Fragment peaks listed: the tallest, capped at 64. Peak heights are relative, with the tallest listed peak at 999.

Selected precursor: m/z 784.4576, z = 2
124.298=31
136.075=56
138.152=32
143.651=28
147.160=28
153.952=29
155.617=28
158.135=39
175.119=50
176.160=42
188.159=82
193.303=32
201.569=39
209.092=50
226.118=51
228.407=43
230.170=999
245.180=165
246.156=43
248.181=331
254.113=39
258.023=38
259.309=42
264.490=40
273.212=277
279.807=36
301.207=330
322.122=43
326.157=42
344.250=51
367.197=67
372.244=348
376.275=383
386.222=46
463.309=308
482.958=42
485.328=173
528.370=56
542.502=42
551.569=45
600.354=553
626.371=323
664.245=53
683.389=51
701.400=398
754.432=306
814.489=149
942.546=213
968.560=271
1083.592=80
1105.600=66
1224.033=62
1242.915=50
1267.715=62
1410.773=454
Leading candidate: [+229.1629]-AALDTIQYSK[+229.1629] - confident, 99%
Mods: a TMT 6/10/11-plex tag on the N-terminus and a TMT 6/10/11-plex tag on K10
Molecular formula: C65[13C]8H120N14[15N]2O21
Calculated monoisotopic mass: 1566.9023 Da
Backbone bonds with an ion: 9 of 9
Precursor neutral mass: 1566.901 Da
Peptide ends: one end was not made by the enzyme
Stretches of unproven order: none
Peak identities: Imm-Y 136.075 | intact tag 230.170 | a1 273.212 | b1 301.207 | a2 344.250 | b2 372.244 | y1 376.275 | y2 463.309 | b3 485.328 | b4 600.354 | y3 626.371 | b5-H2O 683.389 | b5 701.400 | y4 754.432 | b6 814.489 | b7 942.546 | y6 968.560 | y7 1083.592 | b8 1105.600 | y9 1267.715

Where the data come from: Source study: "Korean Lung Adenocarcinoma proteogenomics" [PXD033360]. Derived from Homo sapiens. The sample: material: lung tissue; clinical group: never-smoker lung adenocarcinoma without EGFR or ALK alteration; extract: tryptic peptides, high-pH reversed-phase fraction, global proteome; fraction: 6. Proteolysis was carried out with trypsin. Acquisition: HCD on Q Exactive.